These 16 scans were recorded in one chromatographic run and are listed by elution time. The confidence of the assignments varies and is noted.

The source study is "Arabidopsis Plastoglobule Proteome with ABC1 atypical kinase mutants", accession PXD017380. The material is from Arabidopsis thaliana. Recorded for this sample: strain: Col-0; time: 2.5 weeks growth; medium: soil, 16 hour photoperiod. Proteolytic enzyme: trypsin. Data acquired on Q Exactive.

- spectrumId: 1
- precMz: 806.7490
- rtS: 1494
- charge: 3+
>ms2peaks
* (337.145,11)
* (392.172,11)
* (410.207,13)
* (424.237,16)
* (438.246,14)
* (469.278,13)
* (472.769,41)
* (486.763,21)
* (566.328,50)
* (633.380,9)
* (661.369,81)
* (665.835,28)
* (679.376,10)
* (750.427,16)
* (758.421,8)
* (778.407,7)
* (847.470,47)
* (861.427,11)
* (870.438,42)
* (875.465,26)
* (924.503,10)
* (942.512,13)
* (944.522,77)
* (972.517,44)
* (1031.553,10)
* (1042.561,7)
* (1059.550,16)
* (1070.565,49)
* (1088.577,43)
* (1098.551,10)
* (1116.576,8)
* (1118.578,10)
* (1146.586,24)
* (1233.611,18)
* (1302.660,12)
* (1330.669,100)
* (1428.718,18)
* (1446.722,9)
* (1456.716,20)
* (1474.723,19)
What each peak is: 1330.669 = y13, 661.369 = b6-H2O, 944.522 = y9, 566.328 = y5, 1070.565 = b10-H2O, 847.470 = y8, 1088.577 = b10, 870.438 = y17++, 472.769 = y9++, 665.835 = y13++, 1146.586 = y11, 1456.716 = b14-H2O, 1474.723 = b14, 1233.611 = y12, 1059.550 = y10, 424.237 = y8++, 469.278 = y4, 410.207 = internal PPSQ, 942.512 = b9-H2O, 861.427 = y17-H2O++, 679.376 = b6, 1446.722 = a14, 758.421 = b7-H2O
Top hit: EPQKPVPPSQPSSS(+27.99)PPPSPPPQK
Reliability: very low, 30%
Next best: EPQKPVPPSQPSS(+27.99)SPPPSPPPQK - very low, 5%
The doubt is over which residue is modified.

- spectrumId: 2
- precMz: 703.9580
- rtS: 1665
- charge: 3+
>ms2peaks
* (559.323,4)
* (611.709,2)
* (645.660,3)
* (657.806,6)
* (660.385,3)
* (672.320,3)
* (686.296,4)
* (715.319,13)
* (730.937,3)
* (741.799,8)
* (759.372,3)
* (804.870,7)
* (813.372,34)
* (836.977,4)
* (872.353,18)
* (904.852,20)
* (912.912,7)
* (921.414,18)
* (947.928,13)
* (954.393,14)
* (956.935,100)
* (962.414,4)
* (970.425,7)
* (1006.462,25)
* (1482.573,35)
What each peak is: no assignments
Top hit: unknown

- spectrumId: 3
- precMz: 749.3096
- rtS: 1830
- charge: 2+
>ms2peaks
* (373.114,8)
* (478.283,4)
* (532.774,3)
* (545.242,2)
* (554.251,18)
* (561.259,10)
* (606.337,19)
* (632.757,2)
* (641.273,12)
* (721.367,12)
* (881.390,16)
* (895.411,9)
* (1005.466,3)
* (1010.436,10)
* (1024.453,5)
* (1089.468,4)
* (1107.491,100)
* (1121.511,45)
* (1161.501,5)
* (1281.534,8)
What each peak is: 1121.511 = y10, 606.337 = y6, 881.390 = y8, 641.273 = y11++, 721.367 = y7, 561.259 = y10++, 1281.534 = y11, 1024.453 = y9, 478.283 = y4, 632.757 = y11-NH3++
Top hit: DTC(+57.02)PE(+14.02)C(+57.02)DGAGFVR
Reliability: medium, 80%
Next best: none

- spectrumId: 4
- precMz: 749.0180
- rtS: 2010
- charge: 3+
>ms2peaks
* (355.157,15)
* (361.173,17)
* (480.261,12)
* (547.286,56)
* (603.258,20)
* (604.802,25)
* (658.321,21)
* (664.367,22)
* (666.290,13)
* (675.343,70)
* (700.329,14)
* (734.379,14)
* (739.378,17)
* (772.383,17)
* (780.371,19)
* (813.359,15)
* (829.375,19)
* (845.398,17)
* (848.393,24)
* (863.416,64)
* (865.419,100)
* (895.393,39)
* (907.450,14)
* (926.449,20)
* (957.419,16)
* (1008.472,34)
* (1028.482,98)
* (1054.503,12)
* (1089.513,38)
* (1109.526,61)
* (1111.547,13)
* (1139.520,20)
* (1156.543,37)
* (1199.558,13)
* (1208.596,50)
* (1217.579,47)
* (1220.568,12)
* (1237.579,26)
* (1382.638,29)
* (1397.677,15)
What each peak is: 865.419 = y7, 1028.482 = y8, 675.343 = y6, 863.416 = b7, 547.286 = y5, 1217.579 = b10, 1089.513 = b9, 1156.543 = y9, 1382.638 = y11, 848.393 = y7-NH3, 658.321 = y6-NH3, 1139.520 = y9-NH3, 734.379 = b6, 1199.558 = b10-H2O
Top hit: FITKDEEPEQYW(+3.99)QSVGER
Reliability: low, 40%
Next best: none

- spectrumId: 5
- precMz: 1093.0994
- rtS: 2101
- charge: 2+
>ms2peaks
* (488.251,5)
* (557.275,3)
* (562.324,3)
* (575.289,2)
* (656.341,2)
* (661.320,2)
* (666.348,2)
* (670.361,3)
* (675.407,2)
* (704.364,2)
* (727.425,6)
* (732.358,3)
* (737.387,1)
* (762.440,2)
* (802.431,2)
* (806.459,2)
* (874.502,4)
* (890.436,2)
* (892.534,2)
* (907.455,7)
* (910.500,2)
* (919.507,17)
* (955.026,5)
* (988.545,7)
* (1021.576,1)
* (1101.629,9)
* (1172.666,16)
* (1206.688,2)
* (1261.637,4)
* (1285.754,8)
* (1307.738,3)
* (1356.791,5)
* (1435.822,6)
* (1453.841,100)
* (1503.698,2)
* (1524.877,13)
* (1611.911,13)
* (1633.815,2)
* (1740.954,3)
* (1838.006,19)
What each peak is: 1453.841 = y13, 1838.006 = y17, 919.507 = y17++, 1172.666 = y10, 1611.911 = y15, 1524.877 = y14, 1101.629 = y9, 1285.754 = y11, 988.545 = y8, 727.425 = y13++, 1435.822 = y13-H2O, 955.026 = y18++, 1356.791 = y12, 874.502 = y7, 1740.954 = y16, 732.358 = b7, 562.324 = y4, 675.407 = y5, 910.500 = y17-H2O++, 704.364 = a7, 806.459 = y15++, 661.320 = b6
Top hit: LYAPESAPALALNAQIEK(+57.02)TK
Reliability: low, 60%
Next best: LYAPESAPALALNAQIE(+57.02)KTK - very low, 10%; LYAPESAPALALNAQIEKTK(+57.02) - very low, 5%
The doubt is over which residue is modified.

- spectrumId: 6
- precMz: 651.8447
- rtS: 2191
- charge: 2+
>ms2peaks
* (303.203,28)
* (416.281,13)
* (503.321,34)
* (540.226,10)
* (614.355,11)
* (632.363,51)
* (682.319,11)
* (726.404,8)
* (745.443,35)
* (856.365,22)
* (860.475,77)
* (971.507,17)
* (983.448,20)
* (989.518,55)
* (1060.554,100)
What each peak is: 1060.554 = y9, 860.475 = y7, 989.518 = y8, 632.363 = y5, 745.443 = y6, 503.321 = y4, 303.203 = y2, 971.507 = y8-H2O, 614.355 = y5-H2O, 540.226 = b5-H2O
Top hit: ELAEDIESLK(+27.99)K
Reliability: medium, 80%
Next best: none

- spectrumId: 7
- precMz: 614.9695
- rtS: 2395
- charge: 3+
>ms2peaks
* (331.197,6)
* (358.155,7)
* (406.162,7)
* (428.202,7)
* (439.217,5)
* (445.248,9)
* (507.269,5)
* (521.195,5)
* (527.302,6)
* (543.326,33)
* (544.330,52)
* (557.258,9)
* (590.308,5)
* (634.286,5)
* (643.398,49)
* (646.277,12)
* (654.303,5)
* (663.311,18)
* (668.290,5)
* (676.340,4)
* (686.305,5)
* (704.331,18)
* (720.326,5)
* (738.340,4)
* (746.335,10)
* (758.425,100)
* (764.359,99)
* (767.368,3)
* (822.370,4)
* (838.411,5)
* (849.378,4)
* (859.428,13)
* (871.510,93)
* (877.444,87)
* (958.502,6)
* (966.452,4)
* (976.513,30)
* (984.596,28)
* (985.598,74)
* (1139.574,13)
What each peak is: 764.359 = y6, 877.444 = y7, 976.513 = y8, 663.311 = y5, 704.331 = b6, 859.428 = y7-H2O, 1139.574 = y9, 557.258 = b5, 406.162 = internal EEF, 331.197 = y3, 958.502 = y8-H2O, 849.378 = b7-H2O, 966.452 = b8
Top hit: AQVEEFYVITW(+31.99)NSPK
Reliability: fairly high, 90%
Next best: none

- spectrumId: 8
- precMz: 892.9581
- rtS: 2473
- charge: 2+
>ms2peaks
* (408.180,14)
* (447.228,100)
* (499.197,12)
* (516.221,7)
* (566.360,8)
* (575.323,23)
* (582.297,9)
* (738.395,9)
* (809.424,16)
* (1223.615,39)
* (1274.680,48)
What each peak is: 447.228 = y4, 575.323 = y5, 809.424 = y7, 499.197 = b4-NH3, 738.395 = y6, 516.221 = b4
Top hit: QVQC(+57.02)ISFIAYKPPSF
Reliability: fairly high, 90%
Next best: none

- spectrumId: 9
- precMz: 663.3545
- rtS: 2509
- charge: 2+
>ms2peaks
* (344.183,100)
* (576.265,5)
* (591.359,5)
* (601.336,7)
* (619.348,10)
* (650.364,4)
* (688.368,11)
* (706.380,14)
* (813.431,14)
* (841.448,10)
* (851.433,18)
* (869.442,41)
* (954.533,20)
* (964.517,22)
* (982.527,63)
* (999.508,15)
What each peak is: 344.183 = y3, 982.527 = b8, 869.442 = b7, 964.517 = b8-H2O, 954.533 = a8, 851.433 = b7-H2O, 706.380 = b6, 688.368 = b6-H2O, 619.348 = b5, 841.448 = a7, 601.336 = b5-H2O
Top hit: KFETLSYLPDL
Reliability: fairly high, 90%
Next best: none

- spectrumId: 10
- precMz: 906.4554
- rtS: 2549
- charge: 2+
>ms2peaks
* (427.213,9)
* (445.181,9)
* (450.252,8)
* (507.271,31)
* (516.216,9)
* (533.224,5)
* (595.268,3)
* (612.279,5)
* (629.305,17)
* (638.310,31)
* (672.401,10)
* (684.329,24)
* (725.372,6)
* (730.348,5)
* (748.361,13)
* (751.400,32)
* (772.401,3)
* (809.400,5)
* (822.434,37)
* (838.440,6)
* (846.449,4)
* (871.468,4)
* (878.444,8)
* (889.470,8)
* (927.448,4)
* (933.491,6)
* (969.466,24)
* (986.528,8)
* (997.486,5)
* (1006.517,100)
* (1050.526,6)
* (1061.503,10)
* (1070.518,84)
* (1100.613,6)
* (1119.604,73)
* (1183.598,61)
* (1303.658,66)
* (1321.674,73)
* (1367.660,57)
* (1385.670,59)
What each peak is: 1006.517 = y10-CH4SO, 1070.518 = y10, 1321.674 = y12-CH4SO, 1119.604 = y11-CH4SO, 1183.598 = y11, 1385.670 = y12, 1367.660 = y12-H2O, 822.434 = y8, 751.400 = y7, 507.271 = y5, 638.310 = y6, 969.466 = y9, 684.329 = y12-H2O++, 629.305 = b5, 748.361 = y13-H2O++, 1061.503 = b9, 445.181 = internal NQW(+15.99), 450.252 = y4, 725.372 = b6-NH3, 612.279 = b5-NH3
Top hit: LANQW(+15.99)LTM(+15.99)ALMGGFAR
Reliability: fairly high, 90%
Next best: none

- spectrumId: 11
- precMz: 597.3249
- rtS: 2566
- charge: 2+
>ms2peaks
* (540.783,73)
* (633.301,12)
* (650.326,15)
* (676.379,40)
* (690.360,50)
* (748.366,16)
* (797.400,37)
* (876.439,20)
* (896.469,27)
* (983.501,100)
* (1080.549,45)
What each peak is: 983.501 = y7, 540.783 = y8++, 1080.549 = y8, 797.400 = y5, 896.469 = y6, 748.366 = internal PSVFW(+31.99)V, 650.326 = y4, 633.301 = y4-NH3
Top hit: IPSVFW(+31.99)VWK
Reliability: low, 45%
Next best: IPSVFWVW(+31.99)K - low, 45%
The doubt is over which residue is modified.

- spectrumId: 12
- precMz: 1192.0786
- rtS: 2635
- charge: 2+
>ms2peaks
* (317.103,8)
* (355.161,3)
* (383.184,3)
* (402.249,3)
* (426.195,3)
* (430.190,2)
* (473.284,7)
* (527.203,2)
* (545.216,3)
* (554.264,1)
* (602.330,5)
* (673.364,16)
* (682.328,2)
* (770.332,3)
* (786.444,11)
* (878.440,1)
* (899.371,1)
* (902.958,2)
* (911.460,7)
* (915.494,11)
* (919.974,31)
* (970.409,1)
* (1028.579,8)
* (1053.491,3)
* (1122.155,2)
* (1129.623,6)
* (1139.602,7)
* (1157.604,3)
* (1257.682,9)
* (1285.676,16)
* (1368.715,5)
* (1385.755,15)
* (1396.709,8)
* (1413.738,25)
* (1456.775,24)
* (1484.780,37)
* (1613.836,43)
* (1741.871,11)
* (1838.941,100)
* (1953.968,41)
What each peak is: 1838.941 = y16, 1613.836 = y14, 1953.968 = y17, 1484.780 = y13, 919.974 = y16++, 1413.738 = y12, 1285.676 = y11, 673.364 = y6, 786.444 = y7, 1741.871 = y15, 915.494 = y8, 1028.579 = y9, 1396.709 = y12-NH3, 317.103 = b3, 911.460 = y16-NH3++, 1139.602 = y10-H2O, 473.284 = y4, 602.330 = y5, 545.216 = b5, 355.161 = internal PQE, 1157.604 = y10, 770.332 = b7, 402.249 = y3, 430.190 = b4, 527.203 = b5-H2O, 899.371 = b8, 970.409 = b9
Top hit: NSDIDPQEAQQT(+27.99)LEIAEANLR
Reliability: fairly high, 85%
Next best: none

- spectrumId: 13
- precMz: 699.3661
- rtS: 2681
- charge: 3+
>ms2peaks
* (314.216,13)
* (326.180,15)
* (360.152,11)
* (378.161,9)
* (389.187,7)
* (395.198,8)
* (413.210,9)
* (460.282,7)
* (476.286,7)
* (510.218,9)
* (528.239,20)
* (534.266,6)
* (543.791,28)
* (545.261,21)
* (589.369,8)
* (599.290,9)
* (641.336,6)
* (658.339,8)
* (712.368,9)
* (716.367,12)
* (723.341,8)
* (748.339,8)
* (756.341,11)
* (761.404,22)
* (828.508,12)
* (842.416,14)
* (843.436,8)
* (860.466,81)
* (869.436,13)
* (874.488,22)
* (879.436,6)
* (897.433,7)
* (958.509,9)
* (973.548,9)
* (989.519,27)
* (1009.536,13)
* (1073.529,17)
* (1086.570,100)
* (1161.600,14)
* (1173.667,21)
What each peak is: 1086.570 = y10, 543.791 = y10++, 989.519 = y9, 761.404 = y7, 874.488 = y8, 716.367 = b6-H2O, 460.282 = y4, 897.433 = b7, 879.436 = b7-H2O, 534.266 = b4
Top hit: K(+27.99)FETLSYLPDLSDVELAK
Reliability: very low, 25%
Next best: (+27.99)-KFETLSYLPDLSDVELAK - very low, 10%
The doubt is over which residue is modified.

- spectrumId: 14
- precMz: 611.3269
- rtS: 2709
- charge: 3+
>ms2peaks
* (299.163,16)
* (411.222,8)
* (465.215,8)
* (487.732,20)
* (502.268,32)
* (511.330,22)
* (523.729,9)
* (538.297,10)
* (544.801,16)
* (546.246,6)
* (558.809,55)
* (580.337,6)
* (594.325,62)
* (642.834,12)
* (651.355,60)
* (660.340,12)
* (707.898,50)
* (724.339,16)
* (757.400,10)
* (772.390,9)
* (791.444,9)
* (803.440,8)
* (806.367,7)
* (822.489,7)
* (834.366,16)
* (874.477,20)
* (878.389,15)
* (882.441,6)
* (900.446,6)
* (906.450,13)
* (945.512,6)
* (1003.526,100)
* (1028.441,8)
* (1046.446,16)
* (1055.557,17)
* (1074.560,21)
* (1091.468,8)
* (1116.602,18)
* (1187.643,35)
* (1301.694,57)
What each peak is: 1003.526 = b8, 594.325 = b10++, 651.355 = b11++, 1301.694 = b11, 558.809 = b9++, 707.898 = b12++, 1187.643 = b10, 502.268 = b8++, 874.477 = b7, 1116.602 = b9, 642.834 = b11-NH3++, 465.215 = b3, 803.440 = b6, 411.222 = internal PLAE
Top hit: FVW(+31.99)KPLAEIANLAAQE
Reliability: fairly high, 85%
Next best: none

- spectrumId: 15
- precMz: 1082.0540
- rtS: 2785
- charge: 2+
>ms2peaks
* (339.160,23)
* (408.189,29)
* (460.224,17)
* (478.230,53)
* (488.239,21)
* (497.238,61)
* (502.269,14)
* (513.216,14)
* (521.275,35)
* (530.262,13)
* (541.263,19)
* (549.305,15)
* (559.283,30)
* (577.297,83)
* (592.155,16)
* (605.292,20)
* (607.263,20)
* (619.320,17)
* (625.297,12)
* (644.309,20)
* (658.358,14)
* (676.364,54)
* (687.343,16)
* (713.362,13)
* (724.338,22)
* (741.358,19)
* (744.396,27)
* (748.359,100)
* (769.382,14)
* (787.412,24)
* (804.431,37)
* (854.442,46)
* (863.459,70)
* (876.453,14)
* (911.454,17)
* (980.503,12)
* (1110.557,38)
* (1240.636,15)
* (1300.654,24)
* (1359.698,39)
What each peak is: 577.297 = b5, 863.459 = y8, 497.238 = internal PINGD, 676.364 = b6, 478.230 = b4, 1359.698 = y13, 804.431 = b7, 559.283 = b5-H2O, 787.412 = b7-NH3, 1300.654 = b12, 488.239 = y5-H2O, 619.320 = y6, 460.224 = b4-H2O, 549.305 = a5, 502.269 = internal PFIGS, 658.358 = b6-H2O
Top hit: TTFQVVQPINGDPFIGSLET
Reliability: fairly high, 90%
Next best: none

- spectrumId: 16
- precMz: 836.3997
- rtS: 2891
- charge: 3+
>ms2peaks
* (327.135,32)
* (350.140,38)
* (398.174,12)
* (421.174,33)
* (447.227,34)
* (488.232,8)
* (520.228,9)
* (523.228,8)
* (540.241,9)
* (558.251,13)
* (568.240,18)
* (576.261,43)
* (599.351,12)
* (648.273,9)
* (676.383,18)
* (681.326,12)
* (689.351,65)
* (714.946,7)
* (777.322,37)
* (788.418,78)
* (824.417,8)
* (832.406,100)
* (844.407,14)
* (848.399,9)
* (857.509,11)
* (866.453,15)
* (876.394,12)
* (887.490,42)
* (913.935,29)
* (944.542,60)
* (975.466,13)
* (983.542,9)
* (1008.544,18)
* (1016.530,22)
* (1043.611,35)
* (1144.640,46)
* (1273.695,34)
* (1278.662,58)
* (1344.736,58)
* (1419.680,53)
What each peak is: 832.406 = y14++, 788.418 = y7, 689.351 = y6, 1419.680 = y12, 576.261 = y5, 887.490 = y8, 350.140 = b3, 777.322 = internal PFGW(+31.99)QE, 447.227 = y4, 421.174 = b4, 913.935 = y15++, 1016.530 = y9, 568.240 = b5, 558.251 = y5-H2O, 681.326 = b6
Top hit: DAYAFLYPFGW(+31.99)QEVVIEGQDK
Reliability: fairly high, 85%
Next best: none